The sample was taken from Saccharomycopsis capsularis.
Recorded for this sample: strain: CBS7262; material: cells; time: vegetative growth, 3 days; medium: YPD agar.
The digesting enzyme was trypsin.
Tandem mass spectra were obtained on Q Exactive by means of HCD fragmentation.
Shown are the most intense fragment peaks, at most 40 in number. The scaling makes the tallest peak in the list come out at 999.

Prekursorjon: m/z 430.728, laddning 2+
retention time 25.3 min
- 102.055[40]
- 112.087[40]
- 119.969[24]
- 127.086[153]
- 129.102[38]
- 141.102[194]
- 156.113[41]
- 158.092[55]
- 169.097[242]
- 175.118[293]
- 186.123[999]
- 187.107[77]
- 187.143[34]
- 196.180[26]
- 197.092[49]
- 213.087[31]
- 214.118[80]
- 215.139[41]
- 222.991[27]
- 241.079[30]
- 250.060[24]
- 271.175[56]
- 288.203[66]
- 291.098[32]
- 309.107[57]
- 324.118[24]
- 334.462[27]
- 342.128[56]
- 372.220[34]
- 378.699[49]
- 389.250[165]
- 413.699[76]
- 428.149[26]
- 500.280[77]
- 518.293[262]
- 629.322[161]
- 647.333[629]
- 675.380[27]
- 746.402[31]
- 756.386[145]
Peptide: NVEETLR (0.99)
Modified residues: none
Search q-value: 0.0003
Protein: thioredoxin-dependent peroxiredoxin (DASC09_050550, A0AAV5QU28)
Peak labels:
- 102.055[40] (imm(E))
- 112.087[40] (imm(R-NH3))
- 119.969[24] (unknown)
- 127.086[153] (unknown)
- 129.102[38] (unknown)
- 141.102[194] (unknown)
- 156.113[41] (unknown)
- 158.092[55] (y1-NH3+)
- 169.097[242] (unknown)
- 175.118[293] (y1+)
- 186.123[999] (a2+)
- 187.107[77] (unknown)
- 187.143[34] (TL-CO internal)
- 196.180[26] (unknown)
- 197.092[49] (b2-NH3+)
- 213.087[31] (unknown)
- 214.118[80] (b2+)
- 215.139[41] (TL internal)
- 222.991[27] (unknown)
- 241.079[30] (unknown)
- 250.060[24] (unknown)
- 271.175[56] (y2-NH3+)
- 288.203[66] (y2+)
- 291.098[32] (unknown)
- 309.107[57] (unknown)
- 324.118[24] (unknown)
- 334.462[27] (unknown)
- 342.128[56] (unknown)
- 372.220[34] (y3-NH3+)
- 378.699[49] (unknown)
- 389.250[165] (y3+)
- 413.699[76] (unknown)
- 428.149[26] (unknown)
- 500.280[77] (y4-H2O+)
- 518.293[262] (y4+)
- 629.322[161] (y5-H2O+)
- 647.333[629] (y5+)
- 675.380[27] (unknown)
- 746.402[31] (y6+)
- 756.386[145] (unknown)